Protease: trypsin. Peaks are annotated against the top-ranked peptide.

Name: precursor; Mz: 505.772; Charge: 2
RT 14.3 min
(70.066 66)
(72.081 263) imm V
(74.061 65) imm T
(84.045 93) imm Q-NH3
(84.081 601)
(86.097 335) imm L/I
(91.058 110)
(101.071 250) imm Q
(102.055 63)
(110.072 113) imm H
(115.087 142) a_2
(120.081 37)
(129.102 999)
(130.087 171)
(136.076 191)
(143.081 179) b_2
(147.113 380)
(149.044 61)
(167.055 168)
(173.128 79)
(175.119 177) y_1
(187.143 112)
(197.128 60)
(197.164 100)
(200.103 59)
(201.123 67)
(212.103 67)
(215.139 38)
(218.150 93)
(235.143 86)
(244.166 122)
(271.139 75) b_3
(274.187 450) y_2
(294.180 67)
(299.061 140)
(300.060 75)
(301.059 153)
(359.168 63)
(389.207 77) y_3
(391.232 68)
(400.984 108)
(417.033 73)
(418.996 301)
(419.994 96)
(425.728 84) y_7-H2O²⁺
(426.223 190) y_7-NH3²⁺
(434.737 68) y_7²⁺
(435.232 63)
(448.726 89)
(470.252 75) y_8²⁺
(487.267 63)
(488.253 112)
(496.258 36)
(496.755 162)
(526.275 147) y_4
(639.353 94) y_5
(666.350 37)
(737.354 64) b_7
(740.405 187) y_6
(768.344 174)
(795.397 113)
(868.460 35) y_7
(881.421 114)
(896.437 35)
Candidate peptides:
1. AAQTLHDVR (0.99)
PTMs: none | Elemental formula: C42H71N15O14 | Bond coverage: 8 of 8 | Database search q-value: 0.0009 | Precursor neutral mass: 1009.529 Da